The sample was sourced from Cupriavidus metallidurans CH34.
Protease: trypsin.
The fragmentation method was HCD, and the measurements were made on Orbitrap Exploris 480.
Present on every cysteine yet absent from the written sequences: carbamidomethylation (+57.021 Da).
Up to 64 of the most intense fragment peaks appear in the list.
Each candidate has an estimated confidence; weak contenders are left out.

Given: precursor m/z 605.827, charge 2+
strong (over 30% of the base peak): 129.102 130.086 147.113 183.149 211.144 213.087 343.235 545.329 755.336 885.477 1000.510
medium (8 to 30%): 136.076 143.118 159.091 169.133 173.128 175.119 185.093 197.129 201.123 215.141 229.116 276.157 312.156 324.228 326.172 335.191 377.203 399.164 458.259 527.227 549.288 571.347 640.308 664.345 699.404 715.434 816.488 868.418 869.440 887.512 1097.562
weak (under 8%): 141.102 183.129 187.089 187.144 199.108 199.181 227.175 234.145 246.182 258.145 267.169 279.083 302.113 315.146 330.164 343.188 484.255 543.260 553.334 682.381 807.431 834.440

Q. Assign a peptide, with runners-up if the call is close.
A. LPDWQLDPVK - 99%

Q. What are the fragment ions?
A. y1-H2O (129.102), y1-NH3 (130.086), y1 (147.113), imm. W (159.091), internal-PV-CO (169.133), a2 (183.149), internal-PD-CO (185.093), internal-PV (197.129), internal-LD-CO (201.123), b2 (211.144), internal-PD (213.087), internal-LD (229.116), y2 (246.182), internal-DW (302.113), internal-DPV (312.156), internal-WQ (315.146), b3 (326.172), y3 (343.235), internal-PDW (399.164), y4 (458.259), internal-PDWQ (527.227), internal-DWQL (543.260), y9(2+) (549.288), y5-H2O (553.334), y5 (571.347), b5 (640.308), y6-NH3 (682.381), y6 (699.404), internal-PDWQLD (755.336), b7 (868.418), y7 (885.477), y8 (1000.510), y9 (1097.562)

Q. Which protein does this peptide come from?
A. Integrase (Rmet_2363, Q1LKT6), residues 139 to 148.